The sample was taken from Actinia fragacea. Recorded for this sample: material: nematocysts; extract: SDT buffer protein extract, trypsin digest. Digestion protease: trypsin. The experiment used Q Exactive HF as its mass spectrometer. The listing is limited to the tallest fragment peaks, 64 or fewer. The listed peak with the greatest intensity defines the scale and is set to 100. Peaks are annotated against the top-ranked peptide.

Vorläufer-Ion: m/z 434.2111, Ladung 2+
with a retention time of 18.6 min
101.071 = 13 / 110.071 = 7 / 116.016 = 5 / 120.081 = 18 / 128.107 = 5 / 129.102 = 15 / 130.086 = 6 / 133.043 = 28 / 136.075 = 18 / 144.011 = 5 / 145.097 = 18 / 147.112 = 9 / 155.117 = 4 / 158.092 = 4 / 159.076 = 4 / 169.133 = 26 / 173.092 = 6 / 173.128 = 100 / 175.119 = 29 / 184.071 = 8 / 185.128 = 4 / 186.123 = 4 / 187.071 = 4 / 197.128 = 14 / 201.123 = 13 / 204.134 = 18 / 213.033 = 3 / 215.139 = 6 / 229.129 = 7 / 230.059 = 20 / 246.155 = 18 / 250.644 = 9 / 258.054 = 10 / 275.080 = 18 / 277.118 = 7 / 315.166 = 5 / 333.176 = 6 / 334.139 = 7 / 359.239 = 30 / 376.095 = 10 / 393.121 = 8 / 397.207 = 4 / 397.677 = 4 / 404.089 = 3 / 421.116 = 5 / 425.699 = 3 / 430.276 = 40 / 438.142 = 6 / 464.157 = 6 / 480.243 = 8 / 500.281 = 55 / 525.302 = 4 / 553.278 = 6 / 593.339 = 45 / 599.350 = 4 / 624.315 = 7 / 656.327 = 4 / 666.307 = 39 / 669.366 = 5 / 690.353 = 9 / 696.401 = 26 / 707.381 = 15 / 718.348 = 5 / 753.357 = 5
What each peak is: {"y1": 175.119, "y2": 246.155, "y3": 359.239, "y4": 430.276, "y5": 593.339, "y6": 707.381, "b2": 275.080, "b3": 438.142, "y1-NH3": 158.092, "y2-NH3": 229.129, "y6-NH3": 690.353, "b2-NH3": 258.054, "b3-NH3": 421.116, "a1": 133.043, "p-NH3++": 425.699, "imm(Y)": 136.075}
Possible identities:
1. C(+57.02)NYAIAR | 99%
Modified residues: carbamidomethylation on C1
Precursor mass error: +0.9 ppm
Share of listed intensity explained: 33%
Backbone bonds with an ion: 6 of 6
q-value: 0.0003
Protein: Uncharacterized protein LOC116296995 (LOC116296995, A0A6P8I8J6)
Residues: 117-123
Measured neutral mass: 866.408 Da